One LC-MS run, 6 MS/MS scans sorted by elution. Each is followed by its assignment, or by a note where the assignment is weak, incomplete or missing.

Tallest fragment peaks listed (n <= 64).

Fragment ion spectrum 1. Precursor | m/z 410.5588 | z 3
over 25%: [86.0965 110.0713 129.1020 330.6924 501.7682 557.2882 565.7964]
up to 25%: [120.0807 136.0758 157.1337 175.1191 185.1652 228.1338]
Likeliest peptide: VQNLDETVRR - 90%
Calculated monoisotopic mass: 1228.6524 Da
Source protein: CYTH domain-containing protein (CELE_F35D11.4, Q20034)
Organism: Caenorhabditis elegans
Order not shown by the fragments: N3-D5, E6-R9
Matched peaks: 175.1191: y1 | 330.6924: y5++ | 501.7682: y8++ | 565.7964: y9++ | 228.1338: b2 | 557.2882: y9-NH3++ | 86.0965: imm. L/I

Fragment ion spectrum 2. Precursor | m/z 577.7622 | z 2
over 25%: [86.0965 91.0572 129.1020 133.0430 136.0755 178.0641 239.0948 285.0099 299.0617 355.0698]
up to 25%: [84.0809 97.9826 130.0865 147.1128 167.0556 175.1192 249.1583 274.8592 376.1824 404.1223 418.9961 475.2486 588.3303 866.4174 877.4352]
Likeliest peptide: C[Carbamidomethyl]QDYIVNDK - 99%
Calculated monoisotopic mass: 1153.5074 Da
Source protein: Eukaryotic translation initiation factor 3 subunit C (eif-3.C, O02328)
Organism: Caenorhabditis elegans
Order not shown by the fragments: C1-Q2, N7-D8
Matched peaks: 147.1128: y1 | 376.1824: y3 | 475.2486: y4 | 588.3303: y5 | 866.4174: y7 | 404.1223: b3 | 129.1020: y1-H2O | 130.0865: y1-NH3 | 133.0430: a1 | 84.0809: imm. K-NH3 | 86.0965: imm. L/I | 136.0755: imm. Y

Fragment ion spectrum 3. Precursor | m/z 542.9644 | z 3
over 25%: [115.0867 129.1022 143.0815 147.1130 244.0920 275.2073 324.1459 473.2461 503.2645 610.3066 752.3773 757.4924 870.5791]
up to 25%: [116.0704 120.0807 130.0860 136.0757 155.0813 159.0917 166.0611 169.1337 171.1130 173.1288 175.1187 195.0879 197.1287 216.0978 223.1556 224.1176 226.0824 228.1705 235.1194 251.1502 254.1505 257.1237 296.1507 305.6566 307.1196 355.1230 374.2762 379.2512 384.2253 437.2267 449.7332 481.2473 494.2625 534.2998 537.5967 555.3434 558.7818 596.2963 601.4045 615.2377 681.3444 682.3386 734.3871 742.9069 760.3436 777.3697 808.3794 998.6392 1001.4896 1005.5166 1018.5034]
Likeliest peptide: AANEDQQIGVNIVKK - 99%
Calculated monoisotopic mass: 1625.8737 Da
Source protein: Chaperonin homolog Hsp-60, mitochondrial (hsp-60, P50140)
Organism: Caenorhabditis elegans
Order not shown by the fragments: E4-Q6, G9-V10, N11-I12
Matched peaks: 147.1130: y1 | 275.2073: y2 | 374.2762: y3 | 601.4045: y5 | 757.4924: y7 | 379.2512: y7++ | 870.5791: y8 | 998.6392: y9 | 742.9069: y13++ | 143.0815: b2 | 257.1237: b3 | 129.1022: y1-H2O | 130.0860: y1-NH3 | 555.3434: y10-NH3++ | 734.3871: y13-NH3++ | 115.0867: a2 | 384.2253: IGVN internal
Probably mixed in: WHIGEPGVAAHPNSR (3+, m/z 543.27): 175.1187: y1 | 324.1459: b2 | 437.2267: b3 | 473.2461: y4 | 610.3066: y5 | 681.3444: y6 | 752.3773: y7 | 777.3697: b7 | 1005.5166: y10

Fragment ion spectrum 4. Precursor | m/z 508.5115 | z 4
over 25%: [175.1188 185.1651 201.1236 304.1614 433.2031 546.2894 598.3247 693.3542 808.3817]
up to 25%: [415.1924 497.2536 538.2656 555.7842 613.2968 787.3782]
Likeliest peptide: IVM[Oxidation]HIKEDQIDFLEER - 99%
Calculated monoisotopic mass: 2030.0143 Da
Source protein: Heat shock protein 90 (hsp-90, Q18688)
Organism: Caenorhabditis elegans
Order not shown by the fragments: I1-H4, I5-Q9
Matched peaks: 175.1188: y1 | 304.1614: y2 | 433.2031: y3 | 546.2894: y4 | 693.3542: y5 | 808.3817: y6 | 497.2536: b4 | 555.7842: b9++ | 415.1924: y3-H2O | 185.1651: a2

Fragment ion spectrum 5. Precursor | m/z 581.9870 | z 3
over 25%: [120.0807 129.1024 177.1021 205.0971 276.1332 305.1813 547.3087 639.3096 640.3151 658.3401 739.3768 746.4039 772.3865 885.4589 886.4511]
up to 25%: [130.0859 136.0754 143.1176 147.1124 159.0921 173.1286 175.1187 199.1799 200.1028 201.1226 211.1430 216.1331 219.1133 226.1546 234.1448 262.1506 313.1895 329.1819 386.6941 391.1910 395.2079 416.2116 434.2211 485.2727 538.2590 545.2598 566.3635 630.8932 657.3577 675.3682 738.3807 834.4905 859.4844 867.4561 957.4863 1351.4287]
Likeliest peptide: LNKETADLLAQLEASK - 99%
Calculated monoisotopic mass: 1742.9414 Da
Source protein: Myosin-2 (myo-2, P12845)
Organism: Caenorhabditis elegans
Order not shown by the fragments: L1-E4, T5-A6
Matched peaks: 147.1124: y1 | 234.1448: y2 | 305.1813: y3 | 434.2211: y4 | 547.3087: y5 | 675.3682: y6 | 746.4039: y7 | 859.4844: y8 | 485.2727: b4 | 657.3577: b6 | 329.1819: b6++ | 772.3865: b7 | 386.6941: b7++ | 885.4589: b8 | 129.1024: y1-H2O | 130.0859: y1-NH3 | 216.1331: y2-H2O | 416.2116: y4-H2O | 658.3401: y6-NH3 | 867.4561: b8-H2O | 200.1028: AQ internal | 313.1895: LAQ internal
Probably mixed in: GFAFVTFESR (2+, m/z 580.79): 175.1187: y1 | 205.0971: b2 | 262.1506: y2 | 276.1332: b3 | 391.1910: y3 | 538.2590: y4 | 639.3096: y5 | 738.3807: y6

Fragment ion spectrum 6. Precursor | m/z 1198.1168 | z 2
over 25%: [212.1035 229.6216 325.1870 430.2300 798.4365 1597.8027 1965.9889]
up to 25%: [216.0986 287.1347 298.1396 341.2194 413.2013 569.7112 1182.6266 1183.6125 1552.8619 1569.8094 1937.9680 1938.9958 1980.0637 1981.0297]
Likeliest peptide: SQAEPGLDQTRPFGIPTGLPNLS - 60%
Matched peaks: 430.2300: y4 | 798.4365: y8 | 1980.0637: y19 | 216.0986: b2 | 287.1347: b3 | 1597.8027: b15 | 1965.9889: b19 | 413.2013: y4-NH3 | 1569.8094: a15 | 212.1035: PN internal | 298.1396: AEP internal | 325.1870: LPN internal

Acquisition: Sample organism: Caenorhabditis elegans. The sample: material: whole animals, neuronal proteins labelled by TurboID; genotype: pkc-1(nj3) loss of function; pan-neuronal TurboID; time: young adult; extract: streptavidin-enriched proteins, total peptides. Peptides were generated by digestion with trypsin. Acquisition details: instrument Q Exactive HF, fragmentation HCD.